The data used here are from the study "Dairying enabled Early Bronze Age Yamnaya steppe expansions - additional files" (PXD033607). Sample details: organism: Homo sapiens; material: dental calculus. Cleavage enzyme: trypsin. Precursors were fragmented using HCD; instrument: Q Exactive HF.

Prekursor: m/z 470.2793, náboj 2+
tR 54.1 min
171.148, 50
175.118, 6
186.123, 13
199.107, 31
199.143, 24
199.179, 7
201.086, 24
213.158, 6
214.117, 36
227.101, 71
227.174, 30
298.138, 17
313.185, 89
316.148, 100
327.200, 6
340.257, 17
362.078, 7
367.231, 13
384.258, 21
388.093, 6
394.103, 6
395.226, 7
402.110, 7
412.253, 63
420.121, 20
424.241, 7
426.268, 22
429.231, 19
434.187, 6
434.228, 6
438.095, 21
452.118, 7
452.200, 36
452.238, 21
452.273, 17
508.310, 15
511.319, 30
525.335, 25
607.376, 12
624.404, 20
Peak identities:
y(3)	316.148
y(4)	429.231
b(2)	199.143
b(3)	313.185
b(4)	412.253
b(5)	511.319
b(6)	624.404
y(2)-H2O	201.086
y(3)-H2O	298.138
b(4)-NH3	395.226
b(6)-NH3	607.376
a(2)	171.148
a(4)	384.258
int(VN-CO)	186.123
int(PE-CO)	199.107
int(VL)	213.158
int(VN)	214.117
int(PE)	227.101
int(NVVL)	426.268
Possible sequences:
* VVNVVLPEA [almost certain]
PTMs: none; Share of listed intensity explained: 70%; Bonds covered: 5 of 8; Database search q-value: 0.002; Measured neutral mass: 938.544 Da; Residues whose order the peaks leave open: P7-A9